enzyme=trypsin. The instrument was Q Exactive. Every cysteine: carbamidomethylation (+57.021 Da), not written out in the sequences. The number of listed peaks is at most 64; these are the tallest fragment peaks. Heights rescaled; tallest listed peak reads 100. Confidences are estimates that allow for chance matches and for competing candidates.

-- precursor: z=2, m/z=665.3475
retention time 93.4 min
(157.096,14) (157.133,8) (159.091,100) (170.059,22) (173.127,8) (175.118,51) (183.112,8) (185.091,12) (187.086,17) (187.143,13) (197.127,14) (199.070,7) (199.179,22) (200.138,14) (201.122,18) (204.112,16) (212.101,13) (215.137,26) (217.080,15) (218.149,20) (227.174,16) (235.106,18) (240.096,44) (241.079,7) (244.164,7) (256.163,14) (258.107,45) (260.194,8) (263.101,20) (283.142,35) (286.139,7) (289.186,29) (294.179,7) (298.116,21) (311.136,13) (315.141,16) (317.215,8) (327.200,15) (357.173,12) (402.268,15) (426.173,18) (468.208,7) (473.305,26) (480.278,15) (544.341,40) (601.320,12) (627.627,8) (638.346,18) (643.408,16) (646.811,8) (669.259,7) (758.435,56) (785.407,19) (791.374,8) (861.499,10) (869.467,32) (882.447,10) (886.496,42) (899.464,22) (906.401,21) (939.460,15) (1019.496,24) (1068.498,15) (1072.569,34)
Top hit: EQWQDVAALAAK
Certainty: 90%
Other contenders: none
Modifications: none | Molecular formula: C59H92N16O19 | Calculated mass: 1328.6725 Da | Precursor error: +6.0 ppm | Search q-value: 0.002
What each peak is: 159.091 W immonium, 200.138 y2-H2O, 201.122 y2-NH3, 218.149 y2, 240.096 b2-H2O, 241.079 b2-NH3, 256.163 AAL internal, 258.107 b2, 286.139 DVA internal, 289.186 y3, 315.141 QW internal, 327.200 AALA internal, 357.173 DVAA internal, 402.268 y4, 426.173 b3-H2O, 473.305 y5, 544.341 y6, 643.408 y7, 669.259 b5-H2O, 758.435 y8, 869.467 y9-NH3, 886.496 y9, 1072.569 y10